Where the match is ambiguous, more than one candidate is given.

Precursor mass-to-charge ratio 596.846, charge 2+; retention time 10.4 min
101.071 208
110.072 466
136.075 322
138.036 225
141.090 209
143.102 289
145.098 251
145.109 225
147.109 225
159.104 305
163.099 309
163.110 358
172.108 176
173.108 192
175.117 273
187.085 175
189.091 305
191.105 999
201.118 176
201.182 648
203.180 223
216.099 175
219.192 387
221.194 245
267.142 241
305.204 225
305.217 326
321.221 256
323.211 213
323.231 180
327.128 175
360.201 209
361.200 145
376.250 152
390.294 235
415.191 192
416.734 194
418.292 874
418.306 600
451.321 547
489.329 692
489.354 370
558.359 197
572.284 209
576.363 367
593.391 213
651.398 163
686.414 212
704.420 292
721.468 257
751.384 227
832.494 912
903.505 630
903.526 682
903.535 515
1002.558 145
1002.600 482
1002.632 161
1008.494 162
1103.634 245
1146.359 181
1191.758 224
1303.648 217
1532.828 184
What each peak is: 191.11 y2, 418.29 b1, 489.33 b2, 576.36 b3, 704.42 b4, 832.49 b5, 903.53 b6, 1002.60 b7, 1103.63 b8, 558.36 b3-H2O, 686.41 b4-H2O, 390.29 a1, 415.19 internal ASQQ, 101.07 Imm-Q
First choice: [iTRAQ8plex]-IASQQAVTA
Match probability: 99%
Share of listed intensity explained: 33%; Backbone bonds with an ion: 8 of 8; Observed mass: 1191.677 Da

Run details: The sample is from Arachis hypogaea. The sample: run type: fraction series; material: shell; extract: high-pH reversed-phase peptide fraction; itraq channels: mixed treatment conditions. Protease: trypsin. What were the spectra measured on? TripleTOF 5600.